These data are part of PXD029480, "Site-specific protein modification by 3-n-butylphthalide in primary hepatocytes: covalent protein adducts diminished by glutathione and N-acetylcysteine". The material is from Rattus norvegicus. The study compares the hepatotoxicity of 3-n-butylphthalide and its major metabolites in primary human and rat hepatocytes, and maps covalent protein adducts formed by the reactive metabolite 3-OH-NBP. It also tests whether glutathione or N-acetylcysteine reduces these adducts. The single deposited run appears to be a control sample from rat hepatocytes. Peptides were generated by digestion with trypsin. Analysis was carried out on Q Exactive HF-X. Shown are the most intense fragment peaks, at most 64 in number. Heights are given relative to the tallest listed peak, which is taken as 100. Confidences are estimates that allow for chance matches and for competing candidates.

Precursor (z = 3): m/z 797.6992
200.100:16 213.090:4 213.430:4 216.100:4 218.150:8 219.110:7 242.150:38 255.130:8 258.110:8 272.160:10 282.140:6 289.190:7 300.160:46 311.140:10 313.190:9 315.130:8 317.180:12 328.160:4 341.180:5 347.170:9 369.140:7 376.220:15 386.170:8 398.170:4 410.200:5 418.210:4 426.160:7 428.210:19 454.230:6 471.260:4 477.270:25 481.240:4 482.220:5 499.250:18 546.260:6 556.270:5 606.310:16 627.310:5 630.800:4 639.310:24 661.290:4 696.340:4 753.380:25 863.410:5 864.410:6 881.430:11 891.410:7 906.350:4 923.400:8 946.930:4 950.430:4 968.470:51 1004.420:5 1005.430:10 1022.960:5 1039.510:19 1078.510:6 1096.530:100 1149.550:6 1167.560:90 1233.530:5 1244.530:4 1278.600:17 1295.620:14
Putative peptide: AFQAQGPFTAQHDALM(+15.99)DENQR
Assignment confidence: 0.90
Mods: oxidation on M16; Monoisotopic mass: 2390.0710 Da; Precursor error: +2.0 ppm; Matched intensity: 6%; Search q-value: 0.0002; Observed mass: 2390.076 Da; Residues the ladder does not order: A1-F2, G6-Q11, H12-M16, E18-R21
What each peak is:
219.11 b2
347.17 b3
418.21 b4
546.26 b5
661.29 y5
923.40 b17++
1022.96 y18++
1244.53 y10